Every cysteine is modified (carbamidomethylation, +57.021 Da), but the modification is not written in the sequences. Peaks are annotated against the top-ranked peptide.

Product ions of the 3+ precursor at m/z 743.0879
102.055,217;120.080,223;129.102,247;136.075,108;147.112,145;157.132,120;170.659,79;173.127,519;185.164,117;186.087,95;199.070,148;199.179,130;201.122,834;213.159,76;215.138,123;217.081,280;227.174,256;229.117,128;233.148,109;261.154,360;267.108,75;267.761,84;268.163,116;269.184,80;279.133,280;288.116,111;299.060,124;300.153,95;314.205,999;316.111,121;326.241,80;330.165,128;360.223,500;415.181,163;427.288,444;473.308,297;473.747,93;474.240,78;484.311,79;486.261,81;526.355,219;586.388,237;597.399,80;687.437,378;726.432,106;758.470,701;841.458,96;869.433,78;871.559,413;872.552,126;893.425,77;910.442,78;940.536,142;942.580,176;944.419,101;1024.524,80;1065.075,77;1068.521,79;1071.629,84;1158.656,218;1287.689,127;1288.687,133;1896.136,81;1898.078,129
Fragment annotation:
ion	m/z
b3	314.205
b2	201.122
y7	758.470
a2	173.127
y3	360.223
b4	427.288
y8	871.559
y6	687.437
y2	261.154
y4	473.308
ES internal	217.081
LL internal	227.174
y1-H2O	129.102
y5	586.388
b5	526.355
y11	1158.656
imm(E)	102.055
y9	942.580
VAED internal	415.181
ES-H2O internal	199.070
y1	147.112
b9	940.536
y12+i	1288.687
LL-CO internal	199.179
VE internal	229.117
y12	1287.689
TL internal	215.138
AED internal	316.111
IV-CO internal	185.164
SEA internal	288.116
b7	726.432
b8	841.458
VAE internal	300.153
y10	1071.629
b6	597.399
LIV internal	326.241
IV internal	213.159
Proposed peptide: SLLIVAEDVESEALATLIVNK (confidence 99%)
Modified residues: none | Molecular formula: C99H171N23O34 | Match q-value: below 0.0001 | Neutral mass: 2226.242 Da | Residues the ladder does not order: S1-L2

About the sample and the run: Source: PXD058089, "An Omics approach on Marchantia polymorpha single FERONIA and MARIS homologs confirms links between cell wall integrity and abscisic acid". The sample was taken from Marchantia polymorpha. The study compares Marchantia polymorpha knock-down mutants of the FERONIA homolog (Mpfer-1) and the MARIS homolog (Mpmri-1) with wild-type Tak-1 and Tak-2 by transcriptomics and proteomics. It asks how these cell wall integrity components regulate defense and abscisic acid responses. The sample: run type: fraction series; material: thallus with rhizoids; pooled conditions: Tak-1, Tak-2, Mpfer-1, Mpmri-1; extract: strong cation exchange fractionation; fraction: SCX fraction 8. Digestion protease: trypsin. Acquisition details: instrument Q Exactive Plus, fragmentation HCD.